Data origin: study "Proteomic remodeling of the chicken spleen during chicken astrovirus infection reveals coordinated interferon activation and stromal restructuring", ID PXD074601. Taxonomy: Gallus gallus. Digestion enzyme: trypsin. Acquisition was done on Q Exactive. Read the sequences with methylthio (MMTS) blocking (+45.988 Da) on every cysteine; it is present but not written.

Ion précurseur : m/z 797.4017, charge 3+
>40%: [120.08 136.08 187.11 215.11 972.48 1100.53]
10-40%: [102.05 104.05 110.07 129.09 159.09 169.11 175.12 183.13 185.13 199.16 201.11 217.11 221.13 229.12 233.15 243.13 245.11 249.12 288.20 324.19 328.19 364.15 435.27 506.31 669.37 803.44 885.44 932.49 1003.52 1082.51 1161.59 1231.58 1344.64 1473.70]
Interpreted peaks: y1 +R 175.12, y2 +I 288.20, y3 +F 435.27, y4 +A 506.31, y5 +Y 669.37, y7 +SE 885.44, y8 +S 972.48, y9 +Q 1100.53, y10 +M 1231.58, y11 +L 1344.64, y12 +E 1473.70, b3 +DVL 328.19, y9-H2O 1082.51, a2 187.11, internal-FT-CO 221.13, internal-DL 229.12, internal-FT 249.12, internal-FTD 364.15, imm(E) 102.05, imm(M) 104.05, imm(F) 120.08, imm(Y) 136.08
Proposed peptides:
* DVLFTDLIELMQSSEYAFIR: 0.99
Mods: none
Elemental formula: C109H168N24O34S
Precursor mass error: -1.8 ppm
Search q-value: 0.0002
Observed mass: 2389.183 Da
Stretches of unproven order: D1-L3, F4-I8, S14-E15